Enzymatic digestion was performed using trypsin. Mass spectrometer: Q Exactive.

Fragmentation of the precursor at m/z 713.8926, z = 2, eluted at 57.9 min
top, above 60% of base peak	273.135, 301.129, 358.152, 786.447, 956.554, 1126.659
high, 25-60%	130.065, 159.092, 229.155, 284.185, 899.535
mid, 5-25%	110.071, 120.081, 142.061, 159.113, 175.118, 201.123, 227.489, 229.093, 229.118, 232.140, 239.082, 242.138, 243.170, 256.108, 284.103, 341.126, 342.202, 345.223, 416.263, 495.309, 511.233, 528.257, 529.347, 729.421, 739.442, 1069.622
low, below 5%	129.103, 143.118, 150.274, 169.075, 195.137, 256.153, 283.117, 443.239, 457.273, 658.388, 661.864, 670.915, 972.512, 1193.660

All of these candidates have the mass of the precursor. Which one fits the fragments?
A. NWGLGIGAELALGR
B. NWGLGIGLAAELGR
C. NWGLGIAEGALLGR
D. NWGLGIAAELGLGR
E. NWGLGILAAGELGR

A fits best. How many b and y ions does each candidate match? 14 for A, 12 for B, 12 for C, 11 for D and 11 for E.

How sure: confident
Peak labels: imm W at 159.092 | y1 at 175.118 | y2 at 232.140 | a2 at 273.135 | b2-H2O at 283.117 | b2-NH3 at 284.103 | b2 at 301.129 | b3-NH3 at 341.126 | y3 at 345.223 | b3 at 358.152 | y4 at 416.263 | b5-NH3 at 511.233 | b5 at 528.257 | y5 at 529.347 | y6 at 658.388 | y7 at 729.421 | y8 at 786.447 | y9 at 899.535 | y10 at 956.554 | y12 at 1126.659